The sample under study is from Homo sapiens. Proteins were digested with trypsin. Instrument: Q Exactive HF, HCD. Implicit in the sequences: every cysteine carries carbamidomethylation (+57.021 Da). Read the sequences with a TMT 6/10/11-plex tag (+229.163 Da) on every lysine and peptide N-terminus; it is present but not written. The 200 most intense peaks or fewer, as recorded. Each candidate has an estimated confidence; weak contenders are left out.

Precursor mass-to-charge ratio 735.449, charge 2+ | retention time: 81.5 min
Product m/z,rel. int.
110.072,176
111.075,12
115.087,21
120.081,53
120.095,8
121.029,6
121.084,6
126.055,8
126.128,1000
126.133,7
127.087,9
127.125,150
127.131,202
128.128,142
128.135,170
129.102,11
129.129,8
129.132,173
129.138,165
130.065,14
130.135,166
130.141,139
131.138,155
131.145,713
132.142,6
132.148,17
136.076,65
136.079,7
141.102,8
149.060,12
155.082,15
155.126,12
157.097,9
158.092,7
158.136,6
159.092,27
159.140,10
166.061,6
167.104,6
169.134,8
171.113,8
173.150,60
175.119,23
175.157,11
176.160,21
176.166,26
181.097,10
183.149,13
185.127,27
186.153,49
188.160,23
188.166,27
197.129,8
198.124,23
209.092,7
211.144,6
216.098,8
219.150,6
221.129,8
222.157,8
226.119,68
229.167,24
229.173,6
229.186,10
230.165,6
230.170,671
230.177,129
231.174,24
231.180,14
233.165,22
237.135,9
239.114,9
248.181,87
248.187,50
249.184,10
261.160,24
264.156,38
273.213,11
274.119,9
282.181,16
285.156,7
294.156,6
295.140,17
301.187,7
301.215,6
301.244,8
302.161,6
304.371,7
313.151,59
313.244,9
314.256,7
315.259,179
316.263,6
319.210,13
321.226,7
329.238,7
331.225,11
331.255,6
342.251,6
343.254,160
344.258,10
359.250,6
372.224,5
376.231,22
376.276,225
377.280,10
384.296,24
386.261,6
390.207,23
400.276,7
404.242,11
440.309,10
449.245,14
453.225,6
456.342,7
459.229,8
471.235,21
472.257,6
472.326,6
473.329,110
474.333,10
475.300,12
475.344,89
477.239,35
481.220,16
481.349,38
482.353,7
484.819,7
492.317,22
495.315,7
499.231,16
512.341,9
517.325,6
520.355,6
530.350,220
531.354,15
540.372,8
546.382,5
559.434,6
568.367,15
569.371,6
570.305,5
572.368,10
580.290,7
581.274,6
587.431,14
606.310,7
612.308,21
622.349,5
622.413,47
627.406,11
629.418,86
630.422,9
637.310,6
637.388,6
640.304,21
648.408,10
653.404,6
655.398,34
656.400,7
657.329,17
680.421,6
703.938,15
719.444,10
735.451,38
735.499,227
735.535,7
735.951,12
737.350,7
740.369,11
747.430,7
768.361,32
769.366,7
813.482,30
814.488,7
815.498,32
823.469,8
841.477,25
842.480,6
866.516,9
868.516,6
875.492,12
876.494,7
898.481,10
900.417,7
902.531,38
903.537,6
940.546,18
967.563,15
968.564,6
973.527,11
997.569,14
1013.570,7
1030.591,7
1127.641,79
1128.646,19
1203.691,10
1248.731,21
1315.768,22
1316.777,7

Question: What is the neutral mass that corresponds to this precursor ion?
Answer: Using (m/z − 1.00728) × 2, the mass is 1468.883 Da.

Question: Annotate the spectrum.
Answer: reporter ion (126.128), reporter ion (126.133), reporter ion (127.125), reporter ion (127.131), reporter ion (128.128), reporter ion (128.135), reporter ion (129.129), reporter ion (129.132), reporter ion (129.138), reporter ion (130.135), reporter ion (130.141), reporter ion (131.138), reporter ion (131.145), reporter ion isotope (132.142), reporter ion isotope (132.148), imm(W) (159.092), tag ion (230.170), tag ion isotope (231.174), PQS-H2O internal (295.140), PQS internal (313.151), a1 (315.259), a1 isotope (316.263), b1 (343.254), b1 isotope (344.258), y1-NH3 (359.250), y1 (376.276), y1 isotope (377.280), b2 (440.309), y2 (473.329), y2 isotope (474.333), PQSW internal (499.231), y3-H2O (512.341), y3 (530.350), y3 isotope (531.354), a3 (540.372), b3 (568.367), b3 isotope (569.371), a4 (627.406), y4 (629.418), y4 isotope (630.422), b4-H2O (637.388), b4 (655.398), b4 isotope (656.400), precursor 2+ (735.451), precursor 2+ isotope (735.951), a5 (813.482), a5 isotope (814.488), y5 (815.498), b5-H2O (823.469), b5 (841.477), b5 isotope (842.480), y6 (902.531), y6 isotope (903.537), b6 (940.546), b7 (997.569), y7-NH3 (1013.570), y7 (1030.591), y8 (1127.641), y8 isotope (1128.646)

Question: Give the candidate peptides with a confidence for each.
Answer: LPQSWVGPK
Reliability: 0.99
Alternatives: nothing close

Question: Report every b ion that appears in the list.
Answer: b1, b2, b3, b4, b5, b6 and b7.

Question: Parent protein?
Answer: Lysosomal membrane ascorbate-dependent ferrireductase CYB561A3 (CYB561A3, Q8NBI2), residues 68 to 76.

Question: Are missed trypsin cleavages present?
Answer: No site was missed.